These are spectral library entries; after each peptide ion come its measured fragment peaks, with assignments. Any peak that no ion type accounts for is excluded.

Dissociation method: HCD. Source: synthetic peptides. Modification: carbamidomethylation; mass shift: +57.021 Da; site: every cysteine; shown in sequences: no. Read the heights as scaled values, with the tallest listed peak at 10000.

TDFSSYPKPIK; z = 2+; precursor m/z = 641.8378
[
- 120.081; 4742 <imm F>
- 129.102; 1195 <y1-H2O>
- 130.086; 782 <y1-NH3>
- 147.113; 3124 <y1>
- 189.087; 1189 <a2>
- 217.082; 4543 <b2>
- 226.155; 1725 <int PK>
- 235.108; 707 <int FS>
- 357.250; 3137 <y3>
- 364.150; 2731 <b3>
- 433.171; 630 <b4-H2O>
- 436.292; 795 <int PKPI>
- 451.183; 978 <b4>
- 460.267; 594 <y8^2>
- 520.204; 905 <b5-H2O>
- 524.797; 444 <y9-H2O^2>
- 533.800; 10000 <y9^2>
- 582.398; 5420 <y5>
- 591.314; 2084 <y10^2>
- 632.837; 5466 <prec-H2O^2>
- 673.283; 395 <a6>
- 683.268; 1162 <b6-H2O>
- 701.276; 1001 <b6>
- 745.460; 2674 <y6>
- 832.493; 4464 <y7>
- 919.524; 5981 <y8>
- 1066.593; 3784 <y9>
- 1136.565; 1296 <b10>
- 1181.628; 391 <y10>
]
Assignment confidence: 99%

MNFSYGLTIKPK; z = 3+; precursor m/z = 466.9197
[
- 104.053; 9189 <imm M>
- 120.081; 4871 <imm F>
- 129.102; 4333 <y1-H2O>
- 136.076; 6431 <imm Y>
- 147.113; 1989 <y1>
- 229.064; 4309 <b2-NH3>
- 234.124; 4409 <int NF-CO>
- 244.165; 5625 <y2>
- 246.091; 7617 <b2>
- 262.118; 2859 <int NF>
- 293.700; 4746 <y5^2>
- 369.748; 1521 <y7-H2O^2>
- 372.262; 2944 <y3>
- 378.751; 1484 <y7^2>
- 460.285; 4580 <y8^2>
- 485.347; 4021 <y4>
- 503.800; 5864 <y9^2>
- 577.337; 9917 <y10^2>
- 586.398; 10000 <y5>
- 625.840; 2454 <y11-NH3^2>
- 634.358; 6147 <y11^2>
- 683.248; 1930 <b6-NH3>
- 756.490; 6909 <y7>
- 919.563; 3838 <y8>
- 1006.594; 5859 <y9>
]
Assignment confidence: 99%